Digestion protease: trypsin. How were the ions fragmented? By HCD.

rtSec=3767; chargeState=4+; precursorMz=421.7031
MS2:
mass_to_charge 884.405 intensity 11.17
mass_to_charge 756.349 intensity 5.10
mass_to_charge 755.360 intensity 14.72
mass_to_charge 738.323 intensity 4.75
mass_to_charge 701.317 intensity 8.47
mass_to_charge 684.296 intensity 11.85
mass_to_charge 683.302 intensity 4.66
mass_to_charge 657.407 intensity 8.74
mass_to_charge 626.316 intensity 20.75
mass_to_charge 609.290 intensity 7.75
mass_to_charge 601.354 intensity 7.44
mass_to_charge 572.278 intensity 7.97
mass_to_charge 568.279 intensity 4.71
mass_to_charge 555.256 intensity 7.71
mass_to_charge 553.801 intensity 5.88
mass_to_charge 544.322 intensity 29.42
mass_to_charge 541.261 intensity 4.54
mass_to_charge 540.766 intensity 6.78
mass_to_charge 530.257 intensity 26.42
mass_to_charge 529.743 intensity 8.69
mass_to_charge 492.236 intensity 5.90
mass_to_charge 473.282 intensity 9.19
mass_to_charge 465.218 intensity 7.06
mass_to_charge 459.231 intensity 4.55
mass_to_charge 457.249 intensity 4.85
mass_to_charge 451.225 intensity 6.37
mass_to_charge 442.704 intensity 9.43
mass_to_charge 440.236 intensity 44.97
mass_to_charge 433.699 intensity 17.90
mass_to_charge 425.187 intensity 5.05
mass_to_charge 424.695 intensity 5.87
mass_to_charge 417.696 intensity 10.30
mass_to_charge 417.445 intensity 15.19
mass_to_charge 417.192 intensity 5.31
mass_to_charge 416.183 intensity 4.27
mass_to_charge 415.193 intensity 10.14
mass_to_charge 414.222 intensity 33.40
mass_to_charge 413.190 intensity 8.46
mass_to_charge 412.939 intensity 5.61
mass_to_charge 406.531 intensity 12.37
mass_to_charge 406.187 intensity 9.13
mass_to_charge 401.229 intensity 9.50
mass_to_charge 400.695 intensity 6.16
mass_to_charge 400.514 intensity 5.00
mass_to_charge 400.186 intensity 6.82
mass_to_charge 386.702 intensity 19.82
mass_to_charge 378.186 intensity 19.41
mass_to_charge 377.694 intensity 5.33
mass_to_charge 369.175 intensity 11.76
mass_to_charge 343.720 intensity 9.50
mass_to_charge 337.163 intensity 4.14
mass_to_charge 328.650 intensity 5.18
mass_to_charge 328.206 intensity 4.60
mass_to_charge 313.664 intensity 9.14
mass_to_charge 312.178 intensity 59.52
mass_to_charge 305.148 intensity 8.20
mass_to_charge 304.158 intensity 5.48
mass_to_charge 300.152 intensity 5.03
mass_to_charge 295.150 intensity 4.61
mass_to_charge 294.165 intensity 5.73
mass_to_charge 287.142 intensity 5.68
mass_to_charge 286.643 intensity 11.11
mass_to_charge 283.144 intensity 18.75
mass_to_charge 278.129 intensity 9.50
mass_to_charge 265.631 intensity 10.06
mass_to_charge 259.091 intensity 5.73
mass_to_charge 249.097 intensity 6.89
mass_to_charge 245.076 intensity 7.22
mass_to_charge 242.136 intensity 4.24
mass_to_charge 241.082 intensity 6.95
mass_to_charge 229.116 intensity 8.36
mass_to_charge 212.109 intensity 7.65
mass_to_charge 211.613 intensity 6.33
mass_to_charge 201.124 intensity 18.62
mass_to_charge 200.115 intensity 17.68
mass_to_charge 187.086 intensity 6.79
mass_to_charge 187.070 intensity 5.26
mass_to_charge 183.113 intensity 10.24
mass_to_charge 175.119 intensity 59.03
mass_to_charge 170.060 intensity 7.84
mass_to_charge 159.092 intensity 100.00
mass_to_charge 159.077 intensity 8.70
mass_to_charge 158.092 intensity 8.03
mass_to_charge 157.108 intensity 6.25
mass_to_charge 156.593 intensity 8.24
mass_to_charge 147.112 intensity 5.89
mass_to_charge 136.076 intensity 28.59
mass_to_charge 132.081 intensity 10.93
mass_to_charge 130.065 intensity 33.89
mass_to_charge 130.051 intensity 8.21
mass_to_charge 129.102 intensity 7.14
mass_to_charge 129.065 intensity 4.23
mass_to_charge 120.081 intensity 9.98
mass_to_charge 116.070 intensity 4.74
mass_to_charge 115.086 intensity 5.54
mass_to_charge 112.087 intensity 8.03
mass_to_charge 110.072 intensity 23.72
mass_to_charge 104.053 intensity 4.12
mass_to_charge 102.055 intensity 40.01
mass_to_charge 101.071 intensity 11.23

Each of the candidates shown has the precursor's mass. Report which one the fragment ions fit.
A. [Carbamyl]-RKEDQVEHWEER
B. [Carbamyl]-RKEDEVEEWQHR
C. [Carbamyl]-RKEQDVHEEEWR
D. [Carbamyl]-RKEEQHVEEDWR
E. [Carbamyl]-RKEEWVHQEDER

B ([Carbamyl]-RKEDEVEEWQHR).

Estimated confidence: 99%
Fragment annotation: 159.092 imm. W, 312.178 y2, 175.119 y1, 440.236 y3, 102.055 imm. E, 110.072 imm. H, 626.316 y4, 378.186 y5 2+, 201.124 int. EV-CO, 433.699 y6-H2O 2+, 200.115 b1, 417.445 prec-NH3 4+, 755.360 y5, 684.296 b5-NH3, 369.175 y5-H2O 2+, 101.071 imm. Q, 884.405 y6, 286.643 b4 2+, 417.696 prec-NH3 4+ iso1, 278.129 b4-NH3 2+, 442.704 y6 2+, 313.664 y4 2+, 529.743 b8 2+, 701.317 b5, 229.116 int. EV, 156.593 y2 2+, 305.148 y4-NH3 2+, 158.092 y1-NH3, 112.087 imm. R-NH3, 572.278 b4, 609.290 y4-NH3, 555.256 b4-NH3, 212.109 y3-NH3 2+, 245.076 int. ED, 465.218 b7 2+, 241.082 int. EE-H2O, 157.108 y1-H2O, 400.695 b6 2+, 492.236 y7 2+, 259.091 int. EE, 417.192 prec-H2O 4+, 457.249 b3, 738.323 y5-NH3, 683.302 b5-H2O, 295.150 y2-NH3, 328.206 b2